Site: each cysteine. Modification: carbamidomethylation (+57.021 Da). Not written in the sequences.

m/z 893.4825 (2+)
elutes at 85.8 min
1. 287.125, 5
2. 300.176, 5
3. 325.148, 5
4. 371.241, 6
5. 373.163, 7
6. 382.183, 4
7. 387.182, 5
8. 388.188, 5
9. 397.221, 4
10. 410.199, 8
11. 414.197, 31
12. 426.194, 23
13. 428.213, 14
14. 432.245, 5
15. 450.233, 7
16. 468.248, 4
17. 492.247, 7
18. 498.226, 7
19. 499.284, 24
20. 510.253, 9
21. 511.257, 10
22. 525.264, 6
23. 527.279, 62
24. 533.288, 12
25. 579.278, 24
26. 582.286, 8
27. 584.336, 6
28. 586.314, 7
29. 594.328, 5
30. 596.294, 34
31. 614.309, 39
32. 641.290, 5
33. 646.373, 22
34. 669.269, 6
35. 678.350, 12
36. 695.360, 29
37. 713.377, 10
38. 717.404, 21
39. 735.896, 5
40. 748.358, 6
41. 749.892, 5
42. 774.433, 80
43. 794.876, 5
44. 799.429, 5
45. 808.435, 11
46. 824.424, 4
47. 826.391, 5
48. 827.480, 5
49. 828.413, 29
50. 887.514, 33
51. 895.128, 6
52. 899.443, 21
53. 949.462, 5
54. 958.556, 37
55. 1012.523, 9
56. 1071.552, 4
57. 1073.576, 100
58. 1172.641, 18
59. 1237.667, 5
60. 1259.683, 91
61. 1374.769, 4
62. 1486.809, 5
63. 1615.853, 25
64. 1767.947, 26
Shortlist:
- AVENLSVDALGALTGDLK [near certain]
Modified residues: none; Precursor error: -0.9 ppm; Matched intensity: 73%; Protein match: creatine kinase (LOC113112969, A0A6P6QMU8); Neutral mass: 1784.950 Da; Residues the ladder does not order: A1-V2, G15-K18
Matched peaks:
mz,ion
432.245,y4+
533.288,y5+
646.373,y6+
717.404,y7+
774.433,y8+
887.514,y9+
958.556,y10+
1073.576,y11+
1172.641,y12+
1259.683,y13+
1486.809,y15+
1615.853,y16+
808.435,y16++
414.197,b4+
527.279,b5+
614.309,b6+
713.377,b7+
828.413,b8+
899.443,b9+
1012.523,b10+
799.429,y16-H2O++
510.253,b5-NH3+
596.294,b6-H2O+
695.360,b7-H2O+
499.284,a5+
586.314,a6+

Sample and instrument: The protease here was trypsin. Acquisition was done on timsTOF Pro.